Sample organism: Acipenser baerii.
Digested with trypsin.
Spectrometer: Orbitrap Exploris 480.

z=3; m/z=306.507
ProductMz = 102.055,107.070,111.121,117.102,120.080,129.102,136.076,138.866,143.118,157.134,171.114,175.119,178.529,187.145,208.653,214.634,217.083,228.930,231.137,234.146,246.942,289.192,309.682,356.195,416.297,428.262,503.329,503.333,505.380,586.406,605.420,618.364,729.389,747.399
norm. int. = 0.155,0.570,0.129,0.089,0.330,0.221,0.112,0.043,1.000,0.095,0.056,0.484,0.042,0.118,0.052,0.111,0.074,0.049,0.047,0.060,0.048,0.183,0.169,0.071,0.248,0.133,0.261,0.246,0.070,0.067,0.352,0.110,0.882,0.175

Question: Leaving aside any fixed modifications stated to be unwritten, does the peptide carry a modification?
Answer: Modifications to report: none.

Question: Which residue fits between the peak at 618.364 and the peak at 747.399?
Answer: Subtraction gives 129.035, which matches the residue mass of glutamate (E) (129.043).

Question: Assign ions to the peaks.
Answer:
y1 +R	175.119
y3 +LK	416.297
y3²⁺	208.653
y4 +S	503.329
y5 +D	618.364
y5²⁺	309.682
y6 +E	747.399
b2 +GI	171.114
y6-H2O	729.389
a2	143.118
E immonium	102.055

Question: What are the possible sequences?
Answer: GIEDSLKR (0.99)

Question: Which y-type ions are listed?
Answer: y1, y3, y4, y5 and y6.

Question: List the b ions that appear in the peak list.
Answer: b2.

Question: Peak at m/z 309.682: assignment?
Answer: The peak at m/z 309.682 is y5²⁺: the last 5 residues (DSLKR), charge 2+.

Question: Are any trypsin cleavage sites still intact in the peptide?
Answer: 1 skipped, after K7.